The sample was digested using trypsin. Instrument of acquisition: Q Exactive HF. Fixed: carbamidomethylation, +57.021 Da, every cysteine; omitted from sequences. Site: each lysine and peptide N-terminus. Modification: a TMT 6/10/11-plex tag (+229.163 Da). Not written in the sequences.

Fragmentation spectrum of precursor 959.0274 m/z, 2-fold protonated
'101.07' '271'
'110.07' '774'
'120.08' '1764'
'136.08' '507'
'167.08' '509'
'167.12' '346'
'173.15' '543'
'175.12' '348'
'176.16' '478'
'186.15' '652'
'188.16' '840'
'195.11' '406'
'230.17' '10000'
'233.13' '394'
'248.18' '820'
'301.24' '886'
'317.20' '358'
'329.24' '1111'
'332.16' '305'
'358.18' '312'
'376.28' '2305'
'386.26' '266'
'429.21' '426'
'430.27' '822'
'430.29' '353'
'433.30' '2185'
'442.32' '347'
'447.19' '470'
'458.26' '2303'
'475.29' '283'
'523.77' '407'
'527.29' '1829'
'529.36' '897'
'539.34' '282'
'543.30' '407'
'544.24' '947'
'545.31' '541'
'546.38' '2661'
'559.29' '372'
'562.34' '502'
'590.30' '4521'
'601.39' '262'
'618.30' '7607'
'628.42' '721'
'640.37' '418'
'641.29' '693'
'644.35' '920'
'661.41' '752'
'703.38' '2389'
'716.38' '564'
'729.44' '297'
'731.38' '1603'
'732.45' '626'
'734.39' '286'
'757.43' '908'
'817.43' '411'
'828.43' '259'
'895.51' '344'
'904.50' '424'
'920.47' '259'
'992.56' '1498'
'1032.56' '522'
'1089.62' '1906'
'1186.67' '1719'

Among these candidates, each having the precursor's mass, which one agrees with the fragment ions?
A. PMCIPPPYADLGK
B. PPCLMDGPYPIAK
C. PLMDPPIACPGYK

Which one? A, PMCIPPPYADLGK. Matching b and y ions: 14 for A, 4 for B and 2 for C.

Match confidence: confident
Peaks accounted for: 376.28 [y1] | 433.30 [y2] | 546.38 [y3] | 661.41 [y4] | 732.45 [y5] | 895.51 [y6] | 992.56 [y7] | 1089.62 [y8] | 545.31 [y8(2+)] | 1186.67 [y9] | 458.26 [b2] | 618.30 [b3] | 731.38 [b4] | 828.43 [b5] | 529.36 [y3-NH3] | 430.27 [a2] | 590.30 [a3] | 703.38 [a4] | 167.12 [int(PP-CO)] | 195.11 [int(PP)] | 332.16 [int(PYA)] | 358.18 [int(PPY)] | 429.21 [int(PPYA)] | 447.19 [int(PYAD)] | 544.24 [int(PPYAD)] | 641.29 [int(PPPYAD)] | 136.08 [Y immonium] | 230.17 [intact tag]